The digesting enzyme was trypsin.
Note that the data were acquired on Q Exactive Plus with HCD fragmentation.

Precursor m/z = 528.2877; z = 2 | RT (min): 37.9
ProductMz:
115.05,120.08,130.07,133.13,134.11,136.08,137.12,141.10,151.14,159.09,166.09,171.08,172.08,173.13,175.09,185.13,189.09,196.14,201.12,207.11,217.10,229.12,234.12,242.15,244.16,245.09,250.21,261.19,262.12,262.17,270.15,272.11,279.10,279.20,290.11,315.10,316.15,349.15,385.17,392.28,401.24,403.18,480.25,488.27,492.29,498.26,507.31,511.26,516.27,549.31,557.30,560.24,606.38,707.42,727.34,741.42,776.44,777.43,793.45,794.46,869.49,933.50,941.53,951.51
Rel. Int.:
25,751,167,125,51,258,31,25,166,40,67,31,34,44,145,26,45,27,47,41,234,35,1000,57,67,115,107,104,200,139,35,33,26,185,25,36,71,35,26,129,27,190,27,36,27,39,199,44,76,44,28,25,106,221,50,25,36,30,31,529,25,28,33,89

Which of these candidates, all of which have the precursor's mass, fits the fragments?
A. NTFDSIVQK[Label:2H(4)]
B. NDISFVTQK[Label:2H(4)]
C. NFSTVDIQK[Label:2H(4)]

Option C, NFSTVDIQK[Label:2H(4)].

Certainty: 99%
Assignments: y(1) (151.14), y(2) (279.20), y(3) (392.28), y(4) (507.31), y(5) (606.38), y(6) (707.42), y(7) (794.46), y(8) (941.53), b(2) (262.12), b(3) (349.15), y(1)-H2O (133.13), y(1)-NH3 (134.11), y(2)-H2O (261.19), y(2)-NH3 (262.17), y(7)-H2O (776.44), y(7)-NH3 (777.43), b(2)-NH3 (245.09), a(2) (234.12), internal ST-H2O (171.08), internal TV-CO (173.13), internal ST (189.09), internal TV (201.12), internal DI (229.12), internal IQ (242.15), internal TVD (316.15), internal STVD (403.18), F immonium (120.08)